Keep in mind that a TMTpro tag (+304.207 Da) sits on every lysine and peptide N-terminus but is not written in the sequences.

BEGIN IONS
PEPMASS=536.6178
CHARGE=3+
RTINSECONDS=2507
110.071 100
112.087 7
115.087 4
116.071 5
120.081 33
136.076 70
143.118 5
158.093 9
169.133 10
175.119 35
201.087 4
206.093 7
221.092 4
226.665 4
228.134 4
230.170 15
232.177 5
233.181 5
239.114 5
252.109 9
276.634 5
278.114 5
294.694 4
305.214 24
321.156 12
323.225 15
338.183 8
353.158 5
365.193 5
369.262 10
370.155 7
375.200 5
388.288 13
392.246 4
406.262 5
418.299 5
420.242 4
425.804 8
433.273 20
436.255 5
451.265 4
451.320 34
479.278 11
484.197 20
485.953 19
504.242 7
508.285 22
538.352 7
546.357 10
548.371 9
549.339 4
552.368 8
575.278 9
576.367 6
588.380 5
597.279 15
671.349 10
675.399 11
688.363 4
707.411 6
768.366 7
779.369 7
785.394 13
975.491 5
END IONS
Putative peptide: QLEMNLAEAER (prob. 99%)
Modifications: only the fixed ones; Molecular formula: C61[13C]7H115N17[15N]2O23S; Matched intensity: 18%; Bond coverage: 8 of 10; Protein's organism: Homo sapiens; Precursor neutral mass: 1606.832 Da; Order not shown by the fragments: M4-N5, A9-E10
Annotation:
* 112.087 = imm. R-NH3
* 158.093 = y1-NH3
* 175.119 = y1
* 305.214 = intact tag
* 375.200 = y3
* 433.273 = b1
* 504.242 = y4
* 546.357 = b2
* 575.278 = y5
* 675.399 = b3
* 688.363 = y6

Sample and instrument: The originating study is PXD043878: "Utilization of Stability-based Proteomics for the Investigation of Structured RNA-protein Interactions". Origin (species): Homo sapiens. The sample: strain: LNCaP; material: nuclear lysate. Proteolysis: trypsin. Recorded with HCD fragmentation (instrument: Orbitrap Exploris 480).